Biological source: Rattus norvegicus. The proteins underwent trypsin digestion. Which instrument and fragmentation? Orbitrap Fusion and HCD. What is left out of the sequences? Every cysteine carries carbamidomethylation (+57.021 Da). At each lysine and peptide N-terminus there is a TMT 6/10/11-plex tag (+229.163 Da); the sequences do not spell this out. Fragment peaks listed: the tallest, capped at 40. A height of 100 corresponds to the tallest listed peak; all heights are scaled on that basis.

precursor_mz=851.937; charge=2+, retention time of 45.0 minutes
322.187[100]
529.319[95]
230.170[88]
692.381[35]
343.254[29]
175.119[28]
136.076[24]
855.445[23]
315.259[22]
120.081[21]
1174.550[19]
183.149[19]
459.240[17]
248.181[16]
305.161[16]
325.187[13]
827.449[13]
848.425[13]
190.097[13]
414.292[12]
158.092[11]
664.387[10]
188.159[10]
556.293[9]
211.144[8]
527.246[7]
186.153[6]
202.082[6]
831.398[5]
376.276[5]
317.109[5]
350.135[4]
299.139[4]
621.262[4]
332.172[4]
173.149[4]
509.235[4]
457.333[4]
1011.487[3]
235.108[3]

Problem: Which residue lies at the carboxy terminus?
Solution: It is arginine (R).

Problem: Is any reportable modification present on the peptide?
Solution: None.

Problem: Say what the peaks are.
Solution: 175.119 = y1 +R | 322.187 = y2 +F | 848.425 = y7 | 1011.487 = y8 +Y | 1174.550 = y9 +Y | 343.254 = b1 +L | 414.292 = b2 +A | 529.319 = b3 +D | 692.381 = b4 +Y | 855.445 = b5 +Y | 158.092 = y1-17 | 305.161 = y2-17 | 621.262 = y5-17 | 831.398 = y7-17 | 315.259 = a1 | 664.387 = a4 | 827.449 = a5 | 183.149 = int PI-28 | 202.082 = int NS | 211.144 = int PI | 317.109 = int NSD | 325.187 = int PIN | 350.135 = int ADY | 527.246 = int PINSD | 120.081 = immonium F | 136.076 = immonium Y | 230.170 = cleaved tag

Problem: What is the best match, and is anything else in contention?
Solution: LADYYPINSDFR
Match confidence: confident

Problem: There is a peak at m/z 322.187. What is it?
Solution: Ion y2 is the peak at m/z 322.187: the last 2 residues (FR), charge 1+.

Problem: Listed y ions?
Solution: y1, y2, y7, y8 and y9.